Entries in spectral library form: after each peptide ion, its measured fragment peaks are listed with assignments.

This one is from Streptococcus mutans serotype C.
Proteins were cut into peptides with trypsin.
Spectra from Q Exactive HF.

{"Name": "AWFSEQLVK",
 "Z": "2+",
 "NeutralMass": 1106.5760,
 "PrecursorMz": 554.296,
 "ions": [[84.045, 1564, "Imm-E-H2O"], [84.081, 2137, "Imm-K-NH3"], [86.097, 4241, "Imm-L/I"], [99.049, 279], [99.056, 6152], [101.071, 1123, "Imm-Q"], [102.055, 884, "Imm-E"], [110.071, 790], [120.081, 3875, "Imm-F"], [129.102, 2144, "y1-H2O"], [130.065, 1575], [130.086, 1066, "y1-NH3"], [132.081, 4565], [136.076, 1731], [147.113, 1885, "y1"], [158.083, 189], [159.092, 1879, "Imm-W"], [169.076, 229], [170.059, 816], [175.118, 892], [185.107, 269], [185.165, 294, "int(LV-CO)"], [187.067, 327], [187.086, 10000], [187.144, 347], [199.180, 182], [207.111, 222, "int(FS-CO)"], [213.102, 310], [213.158, 246, "int(LV)"], [215.140, 180], [216.036, 1409], [217.081, 333, "int(SE)"], [226.118, 229], [228.170, 220, "y2-H2O"], [230.128, 8091, "a2"], [235.107, 339, "int(FS)"], [240.095, 194], [242.148, 549, "int(QL)"], [246.181, 944, "y2"], [258.124, 6450, "b2"], [288.201, 308], [289.134, 655], [306.160, 254], [327.130, 189, "int(SEQ-H2O)"], [341.219, 227, "int(QLV)"], [345.139, 2123, "int(SEQ)"], [359.264, 969, "y3"], [364.151, 275, "int(FSE)"], [371.192, 231, "int(EQL)"], [381.177, 292], [430.231, 235], [440.212, 278], [458.224, 1555, "int(SEQL)"], [458.306, 1295], [469.208, 199], [470.293, 287, "y4-NH3"], [474.196, 249], [487.322, 940, "y4"], [492.210, 1459, "int(FSEQ)"], [557.297, 644], [560.273, 290], [577.295, 947], [586.368, 203], [587.279, 624], [605.297, 1460], [616.363, 879, "y5"], [676.362, 303], [703.397, 4697, "y6"], [704.386, 929], [723.894, 208], [850.466, 8813, "y7"]]}
Reliability: secure, 99%

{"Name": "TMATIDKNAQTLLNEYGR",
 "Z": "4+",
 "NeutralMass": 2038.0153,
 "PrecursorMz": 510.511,
 "ions": [[143.118, 1415], [145.096, 595, "int(AT-CO)"], [147.113, 1195], [157.097, 8804], [157.110, 524, "y1-H2O"], [158.092, 1371, "y1-NH3"], [159.091, 1104], [171.113, 1050], [173.092, 1282, "int(AT)"], [173.128, 1089], [175.119, 2795, "y1"], [183.148, 326], [185.165, 456], [186.087, 316, "int(NA)"], [187.143, 1674, "int(TI-CO)"], [199.180, 450, "int(LL-CO)"], [201.123, 573], [205.079, 499], [205.100, 9409, "a2"], [205.121, 510], [212.101, 378], [215.114, 1459, "y2-NH3"], [215.137, 551, "int(TI)"], [215.946, 2313], [216.097, 378, "int(NE-CO)"], [226.119, 441], [227.175, 410, "int(LL)"], [228.132, 392, "int(LN)"], [232.141, 4229, "y2"], [233.095, 5850, "b2"], [239.114, 353], [244.093, 1061, "int(NE)"], [244.126, 435], [249.158, 514], [286.116, 313], [288.201, 405], [303.647, 530], [304.131, 1733, "b3"], [340.148, 327], [366.178, 389], [378.174, 1415, "y3-NH3"], [387.169, 1653, "b4-H2O"], [395.203, 6240, "y3"], [401.205, 326, "int(ATID)"], [405.180, 1490, "b4"], [429.212, 462, "b8-H2O 2+"], [459.734, 348], [479.263, 1107], [492.320, 436], [500.256, 460, "b5-H2O"], [506.238, 458, "y4-H2O"], [508.293, 356], [524.243, 3960, "y4"], [525.254, 1399], [563.327, 602], [579.280, 360, "b11-H2O 2+"], [579.775, 404, "b11-NH3 2+"], [603.254, 489], [604.235, 536], [621.260, 3489, "y5-NH3"], [638.288, 10000, "y5"], [643.346, 547], [649.256, 1383], [653.026, 401], [653.328, 381], [658.793, 502], [670.355, 545], [671.355, 1490], [703.843, 363], [714.372, 432], [716.334, 395], [731.405, 488], [733.415, 404], [734.345, 3516, "y6-NH3"], [738.333, 422], [751.370, 4978, "y6"], [762.348, 457], [771.399, 1244], [772.393, 411], [774.252, 443], [775.250, 1196], [792.260, 383], [793.262, 1212], [794.255, 1071], [817.308, 437], [825.375, 613], [842.431, 548], [850.497, 457], [854.427, 476], [857.409, 397, "b8-H2O"], [864.449, 539, "y7"], [907.519, 2115], [908.489, 516], [925.471, 1345], [926.463, 634], [943.475, 1205], [946.454, 420, "b9"], [965.484, 599], [979.043, 362], [1157.562, 562, "b11-H2O"]]}
Reliability: secure, 99%

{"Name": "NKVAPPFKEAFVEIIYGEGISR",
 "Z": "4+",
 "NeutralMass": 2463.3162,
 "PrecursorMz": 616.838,
 "ions": [[171.113, 493, "int(VA)"], [175.119, 2036, "y1"], [193.098, 670, "int(YG-CO)"], [199.181, 477, "int(II-CO)"], [221.093, 410, "int(YG)"], [226.119, 698, "b2-NH3"], [227.177, 485, "int(II)"], [242.150, 762], [243.145, 654, "b2"], [245.126, 780, "y2-NH3"], [249.159, 1171], [324.203, 790, "b3-H2O"], [342.216, 1334, "b3"], [358.214, 516, "y3-NH3"], [413.251, 4773, "b4"], [432.255, 2935, "y4"], [510.306, 511, "b5"], [547.305, 530], [561.297, 1335, "y5"], [649.840, 560], [667.013, 511], [670.357, 519, "int(PPFKEA)"], [704.369, 464], [705.890, 457], [729.390, 651, "b13 2+"], [729.890, 1384], [774.422, 601], [774.924, 1487], [781.384, 10000, "y7"], [785.931, 526, "b14 2+"], [817.414, 549], [855.961, 454, "y15 2+"], [894.471, 2488, "y8"], [916.495, 1348], [963.997, 461], [999.011, 494], [1045.534, 3054, "b19 2+"], [1082.586, 469, "b10"], [1116.567, 476], [1158.623, 1106], [1159.611, 548]]}
Reliability: secure, 99%